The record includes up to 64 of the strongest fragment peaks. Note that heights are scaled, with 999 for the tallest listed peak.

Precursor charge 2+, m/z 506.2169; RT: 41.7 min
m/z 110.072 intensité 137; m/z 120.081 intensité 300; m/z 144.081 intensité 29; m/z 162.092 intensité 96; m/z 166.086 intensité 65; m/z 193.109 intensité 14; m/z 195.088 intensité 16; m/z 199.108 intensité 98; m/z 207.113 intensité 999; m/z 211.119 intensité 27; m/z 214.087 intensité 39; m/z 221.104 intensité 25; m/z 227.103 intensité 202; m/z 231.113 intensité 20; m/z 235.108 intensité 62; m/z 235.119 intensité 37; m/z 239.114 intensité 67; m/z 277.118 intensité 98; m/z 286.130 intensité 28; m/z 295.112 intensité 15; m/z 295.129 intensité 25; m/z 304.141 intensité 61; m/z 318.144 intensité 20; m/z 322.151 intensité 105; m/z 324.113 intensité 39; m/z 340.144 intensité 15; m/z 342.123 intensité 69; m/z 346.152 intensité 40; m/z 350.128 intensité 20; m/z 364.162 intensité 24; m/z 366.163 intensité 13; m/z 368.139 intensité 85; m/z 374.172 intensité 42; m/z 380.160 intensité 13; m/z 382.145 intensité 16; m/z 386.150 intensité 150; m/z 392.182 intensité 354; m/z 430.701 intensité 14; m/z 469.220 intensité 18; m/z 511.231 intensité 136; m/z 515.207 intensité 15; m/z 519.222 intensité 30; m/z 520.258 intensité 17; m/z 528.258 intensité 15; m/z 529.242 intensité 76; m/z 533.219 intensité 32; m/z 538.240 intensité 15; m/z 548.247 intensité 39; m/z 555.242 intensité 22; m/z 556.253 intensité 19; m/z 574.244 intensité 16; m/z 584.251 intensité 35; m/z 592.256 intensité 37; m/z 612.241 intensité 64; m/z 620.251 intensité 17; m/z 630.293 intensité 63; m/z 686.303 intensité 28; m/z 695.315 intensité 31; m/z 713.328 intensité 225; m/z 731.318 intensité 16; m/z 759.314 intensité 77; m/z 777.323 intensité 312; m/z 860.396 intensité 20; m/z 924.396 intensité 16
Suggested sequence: SFM(ox)THPEF
Est. probability: 0.99
Theoretical neutral mass: 1010.4168 Da; Intensity explained: 81%; Taxon: Homo sapiens; Neutral mass: 1010.419 Da
Annotation:
110.072 → imm H
120.081 → imm F
166.086 → y1
199.108 → int PE-CO
207.113 → a2
211.119 → int TH-CO
221.104 → int TH-H2O
227.103 → int PE
235.108 → b2
235.119 → int HP
239.114 → int TH
277.118 → y2-H2O
295.112 → int FM(ox)
295.129 → y2
318.144 → b3-CH4SO
346.152 → int HPE-H2O
364.162 → int HPE
368.139 → int M(ox)TH-H2O
374.172 → y3-H2O
380.160 → y6-H2O++
382.145 → b3
386.150 → int M(ox)TH
392.182 → y3
511.231 → y4-H2O
529.242 → y4
533.219 → int FM(ox)TH
556.253 → b5-CH4SO
592.256 → a5
620.251 → b5
630.293 → y5
713.328 → y6-CH4SO
759.314 → y6-H2O
777.323 → y6
860.396 → y7-CH4SO
924.396 → y7

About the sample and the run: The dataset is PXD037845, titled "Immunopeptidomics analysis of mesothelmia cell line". Sample origin: Homo sapiens. Protease digestion: not performed. The mass spectrometer used for acquisition was Orbitrap Fusion.